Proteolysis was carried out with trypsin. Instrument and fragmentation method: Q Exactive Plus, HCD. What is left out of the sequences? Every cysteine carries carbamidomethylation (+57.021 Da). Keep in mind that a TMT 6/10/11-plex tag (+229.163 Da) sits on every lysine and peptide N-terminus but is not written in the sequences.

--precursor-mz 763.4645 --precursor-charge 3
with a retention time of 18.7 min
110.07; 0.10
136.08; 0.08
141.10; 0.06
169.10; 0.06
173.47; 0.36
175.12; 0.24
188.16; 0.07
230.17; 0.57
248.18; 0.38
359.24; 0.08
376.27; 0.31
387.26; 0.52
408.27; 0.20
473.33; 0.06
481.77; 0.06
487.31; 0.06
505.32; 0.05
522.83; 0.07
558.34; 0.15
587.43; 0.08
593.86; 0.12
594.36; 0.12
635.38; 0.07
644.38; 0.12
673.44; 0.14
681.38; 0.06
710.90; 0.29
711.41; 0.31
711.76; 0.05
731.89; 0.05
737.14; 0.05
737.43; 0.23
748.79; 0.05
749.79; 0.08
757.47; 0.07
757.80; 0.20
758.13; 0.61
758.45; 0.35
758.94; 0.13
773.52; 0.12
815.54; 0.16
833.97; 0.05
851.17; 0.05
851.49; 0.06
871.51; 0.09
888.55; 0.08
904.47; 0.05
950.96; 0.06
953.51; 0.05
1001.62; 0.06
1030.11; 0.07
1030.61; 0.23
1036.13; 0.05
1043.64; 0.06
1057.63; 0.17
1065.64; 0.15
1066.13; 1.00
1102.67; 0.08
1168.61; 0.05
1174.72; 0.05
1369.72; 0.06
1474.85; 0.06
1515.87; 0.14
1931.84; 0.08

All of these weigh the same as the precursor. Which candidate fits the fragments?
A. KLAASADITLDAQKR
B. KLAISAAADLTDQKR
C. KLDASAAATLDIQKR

C - KLDASAAATLDIQKR. Series b and y, matched ions: 5 for A, 5 for B and 18 for C.

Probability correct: 99%
Fragment matches:
| m/z | ion |
|---|---|
| 175.12 | y1 |
| 773.52 | y4 |
| 387.26 | y4++ |
| 888.55 | y5 |
| 1001.62 | y6 |
| 1102.67 | y7 |
| 737.43 | y12++ |
| 851.49 | y14++ |
| 587.43 | b1 |
| 815.54 | b3 |
| 408.27 | b3++ |
| 487.31 | b5++ |
| 522.83 | b6++ |
| 558.34 | b7++ |
| 593.86 | b8++ |
| 644.38 | b9++ |
| 1515.87 | b11 |
| 1057.63 | b14++ |
| 871.51 | y5-NH3 |
| 635.38 | b9-H2O++ |
| 757.47 | prec-H2O+++ |
| 757.80 | prec-NH3+++ |
| 230.17 | cleaved tag |
| 594.36 | b8++ isotope |